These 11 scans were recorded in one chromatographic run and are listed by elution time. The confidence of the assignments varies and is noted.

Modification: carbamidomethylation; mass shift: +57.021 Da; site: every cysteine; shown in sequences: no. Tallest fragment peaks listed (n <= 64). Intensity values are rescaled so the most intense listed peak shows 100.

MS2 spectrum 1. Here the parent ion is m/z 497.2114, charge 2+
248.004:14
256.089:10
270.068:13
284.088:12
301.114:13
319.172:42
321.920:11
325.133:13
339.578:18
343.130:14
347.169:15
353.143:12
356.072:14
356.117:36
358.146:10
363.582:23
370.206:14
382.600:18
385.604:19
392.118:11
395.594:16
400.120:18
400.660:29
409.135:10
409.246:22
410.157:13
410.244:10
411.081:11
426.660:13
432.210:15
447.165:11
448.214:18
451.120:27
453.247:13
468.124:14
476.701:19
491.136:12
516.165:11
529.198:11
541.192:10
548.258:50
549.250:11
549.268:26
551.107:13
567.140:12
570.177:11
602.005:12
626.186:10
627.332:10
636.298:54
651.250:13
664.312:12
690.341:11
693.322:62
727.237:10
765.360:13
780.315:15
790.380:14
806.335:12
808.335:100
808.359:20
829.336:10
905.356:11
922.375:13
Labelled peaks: b3-NH3 (284.088), b3 (301.114), y3 (319.172), y4 (448.214), b6-NH3 (529.198), y5 (549.268), y6 (636.298), y7 (693.322), y8 (808.335), y9-NH3 (905.356), y9 (922.375)
Possible sequences:
#1 ANN(deam)GSTEGSR, 0.90
Modified residues: deamidation on N3 | Chemical formula: C36H60N14O19 | Explained intensity: 31% | Measured neutral mass: 992.408 Da

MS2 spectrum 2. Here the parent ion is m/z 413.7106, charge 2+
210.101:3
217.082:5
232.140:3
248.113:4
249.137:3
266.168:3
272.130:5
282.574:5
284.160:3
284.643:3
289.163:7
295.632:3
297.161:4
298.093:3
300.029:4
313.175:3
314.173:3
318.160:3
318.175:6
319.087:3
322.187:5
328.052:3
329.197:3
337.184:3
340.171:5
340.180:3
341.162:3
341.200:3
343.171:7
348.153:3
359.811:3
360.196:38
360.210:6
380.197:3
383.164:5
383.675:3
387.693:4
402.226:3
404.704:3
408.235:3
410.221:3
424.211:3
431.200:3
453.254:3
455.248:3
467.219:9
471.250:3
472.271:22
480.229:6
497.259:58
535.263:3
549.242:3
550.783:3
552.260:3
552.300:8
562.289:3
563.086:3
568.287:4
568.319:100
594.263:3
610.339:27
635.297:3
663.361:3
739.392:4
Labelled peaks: b2 (217.082), y2 (232.140), y5++ (249.137), y3 (289.163), y6-NH3++ (297.161), internal IHA (322.187), y4-NH3 (343.171), y4 (360.196), precursor-H2O++ (404.704), b4 (467.219), y5-NH3 (480.229), y5 (497.259), y6 (610.339), y7 (739.392)
Possible sequences:
#1 SQ(deam)IHAGGR, 0.99
Modified residues: deamidation on Q2 | Chemical formula: C33H55N13O12 | Explained intensity: 38% | Measured neutral mass: 825.407 Da

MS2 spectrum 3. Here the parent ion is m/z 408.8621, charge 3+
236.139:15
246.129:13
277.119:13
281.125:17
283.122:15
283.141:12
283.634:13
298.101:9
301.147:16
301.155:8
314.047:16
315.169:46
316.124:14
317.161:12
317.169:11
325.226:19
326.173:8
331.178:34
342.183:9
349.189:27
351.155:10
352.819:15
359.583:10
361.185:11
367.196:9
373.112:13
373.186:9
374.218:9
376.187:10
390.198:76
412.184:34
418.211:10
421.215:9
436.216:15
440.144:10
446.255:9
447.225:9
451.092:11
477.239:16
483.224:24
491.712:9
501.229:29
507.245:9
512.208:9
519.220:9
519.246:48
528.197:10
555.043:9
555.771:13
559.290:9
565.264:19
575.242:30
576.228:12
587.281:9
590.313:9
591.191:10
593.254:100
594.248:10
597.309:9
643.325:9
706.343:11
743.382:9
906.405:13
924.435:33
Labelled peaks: b3-H2O (283.141), b3 (301.147), y3-H2O (315.169), internal GKY (349.189), y4 (390.198), y5-H2O (501.229), y5 (519.246), a5 (565.264), b5-H2O (575.242), b5-NH3 (576.228), b5 (593.254), b6 (706.343), y8-H2O (906.405), y8 (924.435)
Possible sequences:
#1 N(deam)GKYELEGEGK, 0.55
#2 other, 0.45
Measured neutral mass: 1223.564 Da

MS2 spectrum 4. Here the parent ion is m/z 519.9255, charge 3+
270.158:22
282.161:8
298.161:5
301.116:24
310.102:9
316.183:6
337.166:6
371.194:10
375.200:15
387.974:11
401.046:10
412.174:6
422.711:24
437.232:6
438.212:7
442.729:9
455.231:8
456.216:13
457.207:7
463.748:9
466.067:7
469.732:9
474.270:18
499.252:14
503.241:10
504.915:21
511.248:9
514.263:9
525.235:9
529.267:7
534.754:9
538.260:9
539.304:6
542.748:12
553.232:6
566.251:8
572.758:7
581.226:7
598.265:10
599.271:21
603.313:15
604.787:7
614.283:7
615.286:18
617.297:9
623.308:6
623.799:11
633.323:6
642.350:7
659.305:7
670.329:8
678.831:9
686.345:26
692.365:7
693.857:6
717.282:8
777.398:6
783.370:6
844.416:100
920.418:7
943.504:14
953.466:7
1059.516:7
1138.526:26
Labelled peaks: internal GEN (301.116), y6-NH3++ (337.166), y3 (375.200), y8++ (422.711), y4 (474.270), y10++ (529.267), b10++ (542.748), b5-NH3 (598.265), y5 (603.313), b5 (615.286), y13++ (686.345), y8 (844.416)
Possible sequences:
#1 WKGENVAT(-h2o)SEVAER, 0.50
#2 WKGENVATS(-h2o)EVAER, 0.40
#3 other, 0.10
Localization is not certain.
Measured neutral mass: 1556.755 Da

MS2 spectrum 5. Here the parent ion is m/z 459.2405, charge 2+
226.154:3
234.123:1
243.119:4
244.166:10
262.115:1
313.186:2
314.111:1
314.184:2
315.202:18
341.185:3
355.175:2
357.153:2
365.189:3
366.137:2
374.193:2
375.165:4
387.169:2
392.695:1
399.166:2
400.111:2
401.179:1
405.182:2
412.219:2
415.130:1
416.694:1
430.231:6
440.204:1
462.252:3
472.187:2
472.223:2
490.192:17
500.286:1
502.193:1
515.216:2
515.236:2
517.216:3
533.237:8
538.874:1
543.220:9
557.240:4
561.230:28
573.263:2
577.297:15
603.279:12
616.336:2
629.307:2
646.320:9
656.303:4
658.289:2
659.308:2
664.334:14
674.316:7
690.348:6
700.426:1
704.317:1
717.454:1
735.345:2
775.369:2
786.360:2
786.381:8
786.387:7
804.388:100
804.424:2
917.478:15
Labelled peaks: a3 (226.154), y2 (244.166), a4 (313.186), y3 (315.202), b4 (341.185), y7-H2O++ (365.189), y7++ (374.193), internal GT(-h2o)SF (375.165), y4-H2O (412.219), y4 (430.231), y5 (577.297), b6 (603.279), y6-H2O (646.320), b7-H2O (656.303), y6 (664.334), b7 (674.316), y8-H2O (786.381), y8 (804.388), precursor (917.478)
Possible sequences:
#1 LGT(-h2o)SFDAPK, 0.75
#2 LGTS(-h2o)FDAPK, 0.10
Localization is not certain.
Measured neutral mass: 916.466 Da

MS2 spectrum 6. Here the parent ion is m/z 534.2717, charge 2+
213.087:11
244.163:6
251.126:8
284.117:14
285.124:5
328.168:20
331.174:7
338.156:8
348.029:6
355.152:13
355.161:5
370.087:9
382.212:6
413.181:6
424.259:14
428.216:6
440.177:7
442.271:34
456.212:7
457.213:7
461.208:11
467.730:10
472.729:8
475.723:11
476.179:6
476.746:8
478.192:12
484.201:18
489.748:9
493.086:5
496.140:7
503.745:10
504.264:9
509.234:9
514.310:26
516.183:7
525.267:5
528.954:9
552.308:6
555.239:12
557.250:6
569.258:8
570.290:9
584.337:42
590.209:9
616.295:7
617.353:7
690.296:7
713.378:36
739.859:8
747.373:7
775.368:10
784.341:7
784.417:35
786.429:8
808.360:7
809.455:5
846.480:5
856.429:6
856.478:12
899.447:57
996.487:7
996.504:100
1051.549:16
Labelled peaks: internal PD (213.087), y2 (244.163), b4 (355.161), y4-H2O (424.259), y4 (442.271), b5 (484.201), y10-H2O++ (489.748), precursor-H2O++ (525.267), b6 (555.239), y6 (584.337), y7 (713.378), y8 (784.417), y9 (899.447), y10 (996.504)
Possible sequences:
#1 APDAEAAPTPK, 0.99
Modified residues: none | Chemical formula: C46H74N12O17 | Explained intensity: 47% | Measured neutral mass: 1066.529 Da

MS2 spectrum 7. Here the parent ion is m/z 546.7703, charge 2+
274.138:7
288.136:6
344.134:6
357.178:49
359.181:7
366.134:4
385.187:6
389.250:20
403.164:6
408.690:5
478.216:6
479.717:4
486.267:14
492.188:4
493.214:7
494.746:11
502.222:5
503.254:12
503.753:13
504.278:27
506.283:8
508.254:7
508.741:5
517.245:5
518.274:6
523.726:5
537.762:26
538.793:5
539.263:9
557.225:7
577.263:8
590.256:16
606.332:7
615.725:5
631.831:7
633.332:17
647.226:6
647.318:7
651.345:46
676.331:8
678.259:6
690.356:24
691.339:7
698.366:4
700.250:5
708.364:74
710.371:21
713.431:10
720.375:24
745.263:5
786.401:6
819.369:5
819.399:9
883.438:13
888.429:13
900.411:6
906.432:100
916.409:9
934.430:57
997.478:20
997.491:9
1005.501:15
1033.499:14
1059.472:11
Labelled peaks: b3 (274.138), y3 (389.250), internal SE(-h2o)GF (403.164), y4-H2O (486.267), y9-NH3++ (494.746), y9++ (503.254), y9++ M+1 (503.753), y4 (504.278), precursor-H2O++ (537.762), y5-H2O (633.332), y5 (651.345), y6-H2O (690.356), y6-NH3 (691.339), y6 (708.364), y7 (819.399), y8-H2O (888.429), b9-H2O (900.411), y8 (906.432), y9 (1005.501)
Possible sequences:
#1 SVSE(-h2o)GFDTLR, 0.75
#2 SVS(-h2o)EGFDTLR, 0.15
Localization is not certain.
Measured neutral mass: 1091.526 Da

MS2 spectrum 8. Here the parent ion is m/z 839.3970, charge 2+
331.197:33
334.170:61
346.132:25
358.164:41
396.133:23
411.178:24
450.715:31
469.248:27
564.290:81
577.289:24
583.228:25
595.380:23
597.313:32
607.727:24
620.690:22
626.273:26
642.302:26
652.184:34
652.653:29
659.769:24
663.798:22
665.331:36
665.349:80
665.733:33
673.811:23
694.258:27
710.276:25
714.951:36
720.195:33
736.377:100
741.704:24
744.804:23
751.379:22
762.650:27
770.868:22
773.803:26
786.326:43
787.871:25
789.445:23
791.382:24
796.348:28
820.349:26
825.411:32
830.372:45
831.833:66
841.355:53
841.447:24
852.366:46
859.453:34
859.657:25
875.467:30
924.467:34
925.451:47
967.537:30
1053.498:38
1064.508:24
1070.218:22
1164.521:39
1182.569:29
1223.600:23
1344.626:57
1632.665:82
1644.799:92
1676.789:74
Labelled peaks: b3 (334.170), y5 (564.290), y12-H2O++ (663.798), y6 (665.331), y7 (736.377), y9 (924.467), y10 (1053.498), y11-NH3 (1164.521), y12 (1344.626)
Possible sequences:
#1 GYIYQQ(deam)TSATGAFNR, 0.80
#2 other, 0.20
Measured neutral mass: 1676.779 Da

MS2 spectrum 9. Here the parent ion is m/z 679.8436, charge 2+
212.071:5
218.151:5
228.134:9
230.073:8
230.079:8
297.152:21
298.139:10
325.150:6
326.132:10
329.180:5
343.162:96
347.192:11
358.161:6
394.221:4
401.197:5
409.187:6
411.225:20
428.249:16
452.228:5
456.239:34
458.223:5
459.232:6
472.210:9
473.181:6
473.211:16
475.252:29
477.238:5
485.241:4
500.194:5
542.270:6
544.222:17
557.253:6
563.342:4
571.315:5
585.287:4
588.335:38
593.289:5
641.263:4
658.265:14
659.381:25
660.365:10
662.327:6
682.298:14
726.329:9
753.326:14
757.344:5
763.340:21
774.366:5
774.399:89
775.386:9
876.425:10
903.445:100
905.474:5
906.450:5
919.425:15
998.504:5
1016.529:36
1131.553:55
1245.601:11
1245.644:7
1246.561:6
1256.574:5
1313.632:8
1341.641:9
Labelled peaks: y2 (218.151), b2 (228.134), internal ND (230.079), b3-H2O (325.150), b3-NH3 (326.132), y3-H2O (329.180), b3 (343.162), y3 (347.192), internal DLE (358.161), a4 (428.249), y8++ (452.228), b4 (456.239), y4-NH3 (458.223), y4 (475.252), y5-NH3 (571.315), b5 (585.287), y5 (588.335), y6 (659.381), b6-H2O (682.298), y7 (774.399), y8 (903.445), y9-H2O (998.504), y9 (1016.529), y10 (1131.553), y11 (1245.601)
Possible sequences:
#1 LNDLEDALQQ(deam)AK, 0.95
Modified residues: deamidation on Q10 | Chemical formula: C57H95N15O23 | Explained intensity: 65% | Measured neutral mass: 1357.673 Da

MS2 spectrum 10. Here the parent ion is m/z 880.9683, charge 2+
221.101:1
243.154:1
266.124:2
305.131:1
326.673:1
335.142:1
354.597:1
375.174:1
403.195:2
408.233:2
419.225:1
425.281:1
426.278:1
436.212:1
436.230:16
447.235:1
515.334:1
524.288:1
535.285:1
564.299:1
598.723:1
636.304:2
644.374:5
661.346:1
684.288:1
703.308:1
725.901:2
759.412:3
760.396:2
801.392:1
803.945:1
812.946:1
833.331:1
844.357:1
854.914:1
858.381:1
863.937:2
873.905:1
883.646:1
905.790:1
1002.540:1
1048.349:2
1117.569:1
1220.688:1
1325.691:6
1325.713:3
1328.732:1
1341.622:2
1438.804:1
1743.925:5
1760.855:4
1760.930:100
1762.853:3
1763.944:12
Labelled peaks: b2 (266.124), b3-H2O (305.131), b4 (436.230), y4 (515.334), y5 (644.374), b6 (661.346), y6 (759.412), y14-NH3++ (803.945), b9 (1002.540), b10 (1117.569), y11 (1325.713), y12 (1438.804), precursor (1760.930)
Possible sequences:
#1 HQGLPQEVLN(deam)ENLLR, 0.99
Modified residues: deamidation on N10 | Chemical formula: C76H125N23O25 | Explained intensity: 64% | Measured neutral mass: 1759.922 Da

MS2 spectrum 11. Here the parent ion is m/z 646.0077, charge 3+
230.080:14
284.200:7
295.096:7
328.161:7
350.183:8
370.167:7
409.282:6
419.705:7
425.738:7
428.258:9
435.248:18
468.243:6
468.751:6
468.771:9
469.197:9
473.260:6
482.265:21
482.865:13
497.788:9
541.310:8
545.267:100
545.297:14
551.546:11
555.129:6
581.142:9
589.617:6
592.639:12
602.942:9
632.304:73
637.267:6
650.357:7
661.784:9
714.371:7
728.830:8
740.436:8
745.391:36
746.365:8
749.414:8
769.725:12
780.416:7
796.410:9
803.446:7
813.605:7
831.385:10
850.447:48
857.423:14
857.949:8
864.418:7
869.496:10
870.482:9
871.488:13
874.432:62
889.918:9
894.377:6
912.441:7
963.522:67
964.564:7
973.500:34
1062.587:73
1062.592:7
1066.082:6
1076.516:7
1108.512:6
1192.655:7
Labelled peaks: internal ALV (284.200), b10-H2O++ (473.260), b10++ (482.265), y5 (545.267), y6 (632.304), y7 (745.391), b9 (850.447), y8 (874.432), b10 (963.522), y9 (973.500), b11 (1062.592)
Possible sequences:
#1 TLAHN(deam)GLAALVELSPDTGR, 0.80
#2 other, 0.20
Measured neutral mass: 1935.001 Da

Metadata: Sample species: Caulobacter vibrioides NA1000. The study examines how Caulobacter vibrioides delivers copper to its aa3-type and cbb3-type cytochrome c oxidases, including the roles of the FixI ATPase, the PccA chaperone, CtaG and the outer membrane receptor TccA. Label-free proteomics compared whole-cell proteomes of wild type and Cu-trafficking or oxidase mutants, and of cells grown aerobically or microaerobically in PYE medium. Experimental condition: strain: NA1000; material: whole cells. The proteins underwent trypsin digestion. Instrument used: timsTOF Pro.